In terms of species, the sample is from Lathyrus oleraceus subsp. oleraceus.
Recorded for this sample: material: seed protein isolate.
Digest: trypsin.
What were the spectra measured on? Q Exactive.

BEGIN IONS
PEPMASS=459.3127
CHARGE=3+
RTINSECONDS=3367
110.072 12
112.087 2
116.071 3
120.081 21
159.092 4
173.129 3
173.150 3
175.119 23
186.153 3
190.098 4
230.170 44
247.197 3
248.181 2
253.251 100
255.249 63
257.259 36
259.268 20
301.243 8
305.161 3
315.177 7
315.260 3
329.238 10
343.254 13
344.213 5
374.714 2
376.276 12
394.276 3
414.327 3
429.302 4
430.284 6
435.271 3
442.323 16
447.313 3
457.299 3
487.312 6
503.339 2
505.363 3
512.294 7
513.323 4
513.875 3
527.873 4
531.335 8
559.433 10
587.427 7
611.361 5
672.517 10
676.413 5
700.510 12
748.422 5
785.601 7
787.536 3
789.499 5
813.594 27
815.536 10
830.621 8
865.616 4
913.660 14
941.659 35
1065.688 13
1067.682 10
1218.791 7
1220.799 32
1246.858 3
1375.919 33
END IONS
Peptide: (tmt)-K(tmt)ILQLFR, probability 0.99
Mods: a TMT 6/10/11-plex tag on the N-terminus and a TMT 6/10/11-plex tag on K1 | Monoisotopic mass: 1374.9117 Da | Matched intensity: 35% | Bond coverage: 6 of 6 | Protein's organism: Pisum sativum | Observed mass: 1374.916 Da | Order not shown by the fragments: none
Fragment assignments: y1 = 175.12 | y3 = 435.27 | y5 = 676.41 | y6 = 789.50 | b1 = 587.43 | b2 = 700.51 | b3 = 813.59 | b4 = 941.66 | b5++ = 527.87 | y2-NH3 = 305.16 | a1 = 559.43 | a2 = 672.52 | a3 = 785.60 | a4 = 913.66 | precursor = 1375.92 | imm. R-NH3 = 112.09 | imm. F = 120.08 | cleaved tag = 230.17